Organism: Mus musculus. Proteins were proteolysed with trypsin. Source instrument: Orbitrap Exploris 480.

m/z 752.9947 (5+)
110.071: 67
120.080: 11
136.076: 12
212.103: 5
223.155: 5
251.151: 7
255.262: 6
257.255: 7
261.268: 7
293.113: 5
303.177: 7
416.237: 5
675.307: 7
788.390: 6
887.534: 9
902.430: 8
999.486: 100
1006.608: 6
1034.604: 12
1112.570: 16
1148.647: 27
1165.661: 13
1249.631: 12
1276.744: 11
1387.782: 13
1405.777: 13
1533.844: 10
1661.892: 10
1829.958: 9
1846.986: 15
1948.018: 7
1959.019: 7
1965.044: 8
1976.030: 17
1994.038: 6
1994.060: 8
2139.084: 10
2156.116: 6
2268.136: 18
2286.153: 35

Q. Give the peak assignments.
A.
110.071,H immonium
120.080,F immonium
136.076,Y immonium
212.103,int(PN)
223.155,int(LH-CO)
251.151,int(LH)
293.113,int(YE)
303.177,y2
675.307,y5
788.390,y6
902.430,y7
999.486,y8
1112.570,y9
1249.631,y10
1276.744,b7
1387.782,b8-H2O
1405.777,b8
1533.844,b9
1661.892,b10
1829.958,b12-NH3
1846.986,b12
1976.030,b13-H2O
1994.060,b13
2268.136,b15-H2O
2286.153,b15

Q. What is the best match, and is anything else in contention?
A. ADNK[+229.1629]FNK[+229.1629]EQQNAFYEILHLPNLNEEQR
Match probability: 99%
Alternatives: none